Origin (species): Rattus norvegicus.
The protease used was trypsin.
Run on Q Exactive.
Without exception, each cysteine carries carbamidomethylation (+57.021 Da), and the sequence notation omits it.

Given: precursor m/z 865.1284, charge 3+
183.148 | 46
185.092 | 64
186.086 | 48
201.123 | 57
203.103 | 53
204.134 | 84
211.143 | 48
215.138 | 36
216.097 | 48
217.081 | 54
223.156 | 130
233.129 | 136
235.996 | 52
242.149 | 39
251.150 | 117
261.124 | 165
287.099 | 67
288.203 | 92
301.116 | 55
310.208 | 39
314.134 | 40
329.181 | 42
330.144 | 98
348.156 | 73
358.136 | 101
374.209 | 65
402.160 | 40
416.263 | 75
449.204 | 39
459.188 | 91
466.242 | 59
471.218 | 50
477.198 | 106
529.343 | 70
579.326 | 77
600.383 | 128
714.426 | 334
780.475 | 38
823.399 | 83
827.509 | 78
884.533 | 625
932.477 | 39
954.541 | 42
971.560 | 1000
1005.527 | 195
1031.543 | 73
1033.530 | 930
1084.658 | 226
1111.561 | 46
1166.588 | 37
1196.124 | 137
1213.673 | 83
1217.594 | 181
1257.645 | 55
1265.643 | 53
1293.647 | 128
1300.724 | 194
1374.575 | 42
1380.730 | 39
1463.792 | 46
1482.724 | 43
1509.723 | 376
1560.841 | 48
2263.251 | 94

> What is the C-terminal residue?
Arginine, symbol R.

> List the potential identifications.
TTETYRAPLPYSEISGLNALQLR (0.99)

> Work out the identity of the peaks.
int. PL-CO 183.148; b2-H2O 185.092; int. NA 186.086; int. IS 201.123; b2 203.103; int. PL 211.143; int. SE 217.081; int. PY-CO 233.129; int. LQ 242.149; int. PY 261.124; y2 288.203; b3-H2O 314.134; int. PYS-H2O 330.144; int. PYS 348.156; int. LPY 374.209; y3 416.263; int. PYSE 477.198; y4 529.343; y5 600.383; y6 714.426; b7 823.399; y7 827.509; y8 884.533; y9-NH3 954.541; y9 971.560; b9 1033.530; y10 1084.658; b11 1293.647; y12 1300.724; y13 1463.792; b13 1509.723; y14 1560.841

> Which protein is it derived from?
GPI-anchor transamidase component PIGS (Pigs, Q5XI31), residues 38 to 60.